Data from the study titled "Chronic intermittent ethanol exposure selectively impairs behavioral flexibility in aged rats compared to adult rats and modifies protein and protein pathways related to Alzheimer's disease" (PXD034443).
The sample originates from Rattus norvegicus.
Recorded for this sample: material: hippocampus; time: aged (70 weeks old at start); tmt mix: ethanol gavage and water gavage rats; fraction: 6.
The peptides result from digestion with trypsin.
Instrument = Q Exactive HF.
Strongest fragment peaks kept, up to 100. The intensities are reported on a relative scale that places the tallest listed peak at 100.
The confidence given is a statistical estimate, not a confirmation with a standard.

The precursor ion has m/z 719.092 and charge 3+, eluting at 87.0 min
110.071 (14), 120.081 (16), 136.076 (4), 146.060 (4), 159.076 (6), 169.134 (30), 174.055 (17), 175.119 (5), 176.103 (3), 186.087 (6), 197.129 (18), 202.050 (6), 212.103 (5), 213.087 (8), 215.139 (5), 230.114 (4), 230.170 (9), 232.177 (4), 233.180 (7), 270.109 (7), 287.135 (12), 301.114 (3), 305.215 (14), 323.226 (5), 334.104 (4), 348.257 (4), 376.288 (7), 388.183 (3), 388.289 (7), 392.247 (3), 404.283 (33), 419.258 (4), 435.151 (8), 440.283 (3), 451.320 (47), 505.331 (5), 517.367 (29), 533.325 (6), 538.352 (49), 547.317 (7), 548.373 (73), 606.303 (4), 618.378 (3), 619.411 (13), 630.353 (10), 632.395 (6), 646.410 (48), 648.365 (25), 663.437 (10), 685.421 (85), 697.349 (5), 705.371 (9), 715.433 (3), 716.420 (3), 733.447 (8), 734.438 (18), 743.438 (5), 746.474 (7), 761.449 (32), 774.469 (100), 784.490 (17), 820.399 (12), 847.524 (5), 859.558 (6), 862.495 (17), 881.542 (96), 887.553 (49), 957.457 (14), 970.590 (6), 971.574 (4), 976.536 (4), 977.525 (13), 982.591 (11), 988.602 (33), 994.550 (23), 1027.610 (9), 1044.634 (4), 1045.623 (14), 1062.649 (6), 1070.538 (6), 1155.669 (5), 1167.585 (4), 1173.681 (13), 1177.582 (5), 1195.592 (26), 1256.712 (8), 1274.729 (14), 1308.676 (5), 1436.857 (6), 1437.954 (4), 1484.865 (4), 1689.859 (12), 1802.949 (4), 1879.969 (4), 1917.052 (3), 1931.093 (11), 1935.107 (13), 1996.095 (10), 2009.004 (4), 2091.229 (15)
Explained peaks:
- imm(F), 120.081
- int. TG, 159.076
- int. PV-28, 169.134
- int. GQ, 186.087
- int. PV, 197.129
- int. QT-18, 212.103
- int. LT, 215.139
- int. QT, 230.114
- int. TGQ, 287.135
- whole tag, 305.215
- a1, 376.288
- int. TGQT, 388.183
- b1, 404.283
- y1, 451.320
- b2, 517.367
- y2, 538.352
- y7-17^2, 547.317
- b3, 646.410
- y3, 685.421
- a4, 746.474
- b4, 774.469
- y4, 784.490
- a5, 859.558
- y5, 881.542
- b5, 887.553
- b6-18, 970.590
- b6-17, 971.574
- y6, 982.591
- b6, 988.602
- b7-18, 1027.610
- b7, 1045.623
- b8-18, 1155.669
- b8, 1173.681
- b9-18, 1256.712
- b9, 1274.729
Matches:
#1 [+304.2071]-VLEQLTGQTPVFSK[+304.2071] (near certain)
Modified residues: a TMTpro tag on the N-terminus and a TMTpro tag on K14; Elemental formula: C86[13C]14H165N19[15N]4O28; Calculated mass: 2154.2546 Da; Bonds covered: 13 of 13; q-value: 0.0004; Taxon: Rattus norvegicus